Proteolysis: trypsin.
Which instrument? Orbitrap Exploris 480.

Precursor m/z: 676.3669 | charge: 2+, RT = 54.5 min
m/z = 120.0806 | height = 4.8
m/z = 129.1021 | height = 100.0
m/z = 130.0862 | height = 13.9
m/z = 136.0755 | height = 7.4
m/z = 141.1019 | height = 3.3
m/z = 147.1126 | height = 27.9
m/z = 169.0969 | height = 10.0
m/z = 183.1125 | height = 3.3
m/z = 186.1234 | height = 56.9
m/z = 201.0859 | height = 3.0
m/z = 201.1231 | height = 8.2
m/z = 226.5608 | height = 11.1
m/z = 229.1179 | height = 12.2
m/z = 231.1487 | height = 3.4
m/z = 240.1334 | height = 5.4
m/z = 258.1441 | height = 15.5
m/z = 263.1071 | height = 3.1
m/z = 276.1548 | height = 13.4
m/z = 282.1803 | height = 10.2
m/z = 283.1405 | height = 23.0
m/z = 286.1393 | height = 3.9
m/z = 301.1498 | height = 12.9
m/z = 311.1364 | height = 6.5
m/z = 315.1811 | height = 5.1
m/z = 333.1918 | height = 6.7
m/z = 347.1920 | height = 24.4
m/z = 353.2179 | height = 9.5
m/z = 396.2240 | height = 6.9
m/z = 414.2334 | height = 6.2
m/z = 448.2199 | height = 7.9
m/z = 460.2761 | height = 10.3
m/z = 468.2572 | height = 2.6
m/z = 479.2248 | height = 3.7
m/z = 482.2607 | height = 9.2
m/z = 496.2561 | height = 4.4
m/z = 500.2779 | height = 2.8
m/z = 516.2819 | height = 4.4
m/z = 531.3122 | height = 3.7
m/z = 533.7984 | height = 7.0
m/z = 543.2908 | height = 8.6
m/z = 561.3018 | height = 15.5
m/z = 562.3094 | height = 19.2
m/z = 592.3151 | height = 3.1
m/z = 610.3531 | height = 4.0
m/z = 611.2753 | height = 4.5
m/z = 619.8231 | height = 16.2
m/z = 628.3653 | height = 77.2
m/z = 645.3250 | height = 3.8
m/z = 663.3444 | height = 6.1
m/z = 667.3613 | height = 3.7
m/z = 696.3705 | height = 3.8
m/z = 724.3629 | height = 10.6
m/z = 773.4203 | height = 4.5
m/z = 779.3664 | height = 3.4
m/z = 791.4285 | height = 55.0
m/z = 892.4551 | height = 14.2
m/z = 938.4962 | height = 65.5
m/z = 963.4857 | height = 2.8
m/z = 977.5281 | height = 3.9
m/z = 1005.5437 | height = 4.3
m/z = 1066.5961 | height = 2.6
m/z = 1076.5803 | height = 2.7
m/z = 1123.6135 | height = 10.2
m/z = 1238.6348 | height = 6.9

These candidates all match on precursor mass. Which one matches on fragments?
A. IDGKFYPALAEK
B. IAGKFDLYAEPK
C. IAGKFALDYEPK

Candidate A. Ion types: b and y; matched: 22 for A, 3 for B and 3 for C.

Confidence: confident, 99%
Fragment ions:
- 120.0806: F immonium
- 129.1021: y1-H2O
- 130.0862: y1-NH3
- 136.0755: Y immonium
- 141.1019: int. PA-CO
- 147.1126: y1
- 169.0969: int. PA
- 186.1234: int. GK
- 201.0859: int. AE
- 201.1231: a2
- 229.1179: b2
- 258.1441: a3
- 276.1548: y2
- 282.1803: int. PAL
- 286.1393: b3
- 301.1498: int. DGK
- 311.1364: int. FY
- 333.1918: int. GKF
- 347.1920: y3
- 353.2179: int. PALA
- 414.2334: b4
- 448.2199: int. DGKF
- 460.2761: y4
- 479.2248: int. FYPA
- 482.2607: int. PALAE
- 496.2561: int. GKFY
- 531.3122: y5
- 533.7984: y9²⁺
- 543.2908: b5-H2O
- 561.3018: b5
- 562.3094: y10²⁺
- 610.3531: y6-H2O
- 619.8231: y11²⁺
- 628.3653: y6
- 667.3613: parent-H2O²⁺
- 696.3705: a6
- 724.3629: b6
- 773.4203: y7-H2O
- 791.4285: y7
- 892.4551: b8
- 938.4962: y8
- 1005.5437: b9
- 1066.5961: y9
- 1076.5803: b10
- 1123.6135: y10
- 1238.6348: y11